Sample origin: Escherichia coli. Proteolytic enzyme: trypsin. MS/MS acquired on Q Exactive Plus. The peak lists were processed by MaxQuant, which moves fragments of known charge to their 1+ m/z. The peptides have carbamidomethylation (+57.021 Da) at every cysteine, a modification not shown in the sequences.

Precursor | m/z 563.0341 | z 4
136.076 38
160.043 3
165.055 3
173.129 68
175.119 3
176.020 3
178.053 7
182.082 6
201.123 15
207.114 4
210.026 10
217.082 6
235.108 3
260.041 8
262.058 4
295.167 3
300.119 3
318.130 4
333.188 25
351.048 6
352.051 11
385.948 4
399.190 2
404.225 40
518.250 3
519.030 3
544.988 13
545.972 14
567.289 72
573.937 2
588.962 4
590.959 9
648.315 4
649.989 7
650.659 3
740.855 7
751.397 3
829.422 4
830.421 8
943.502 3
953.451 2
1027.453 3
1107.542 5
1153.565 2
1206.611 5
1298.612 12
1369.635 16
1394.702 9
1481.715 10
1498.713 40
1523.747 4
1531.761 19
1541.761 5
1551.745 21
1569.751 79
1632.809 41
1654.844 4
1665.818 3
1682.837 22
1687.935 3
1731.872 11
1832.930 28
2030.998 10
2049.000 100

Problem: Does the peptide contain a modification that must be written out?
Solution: No.

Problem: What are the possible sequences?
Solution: SLTDTVTHVREGSDAIYAGTR
Estimated probability: 99%

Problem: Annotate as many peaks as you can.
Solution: y19 (2049.00), b15 (1569.75), y5 (567.29), a2 (173.13), y15 (1632.81), b14 (1498.71), y4 (404.23), immonium Y (136.08), y17 (1832.93), y3 (333.19), b16 (1682.84), b15-18 (1551.75), y14 (1531.76), b2 (201.12), y16 (1731.87), y19-18 (2031.00), y13 (1394.70), b14-18^2+ (740.86), y18^3+ (649.99), int TD (217.08), a15 (1541.76), int YA-28 (207.11), y12^2+ (648.32), a16 (1654.84), int TDT (318.13), b5 (518.25), int TDT-18 (300.12), b16-17 (1665.82), y1 (175.12), int YA (235.11), b4-18 (399.19)

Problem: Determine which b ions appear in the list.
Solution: b2, b5, b14, b15 and b16.